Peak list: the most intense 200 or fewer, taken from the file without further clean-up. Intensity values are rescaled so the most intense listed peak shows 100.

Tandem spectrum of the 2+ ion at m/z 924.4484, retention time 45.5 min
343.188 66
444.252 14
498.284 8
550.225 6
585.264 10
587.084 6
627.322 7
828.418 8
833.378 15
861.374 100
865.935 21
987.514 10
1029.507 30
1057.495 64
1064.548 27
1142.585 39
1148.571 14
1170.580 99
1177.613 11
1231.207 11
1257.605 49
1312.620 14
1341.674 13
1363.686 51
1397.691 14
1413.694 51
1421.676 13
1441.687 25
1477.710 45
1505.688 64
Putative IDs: {"[Formyl]-GIDRDFEPVLSM[Oxidation]TPLN": 0.35, "none of these": 0.65}
Assigned peaks:
861.37 b7
1170.58 b10
1057.50 b9
1505.69 b13
1257.61 b11
1142.59 a10
1029.51 a9
1441.69 b13-CH4SO
833.38 a7
444.25 y4
987.51 y9
585.26 b5

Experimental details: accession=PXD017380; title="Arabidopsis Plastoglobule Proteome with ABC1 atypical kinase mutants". The material is from Arabidopsis thaliana. Sample conditions: strain: Col-0; time: 2.5 weeks growth; medium: soil, 16 hour photoperiod. Proteins were cut into peptides with trypsin. Instrument used: Q Exactive.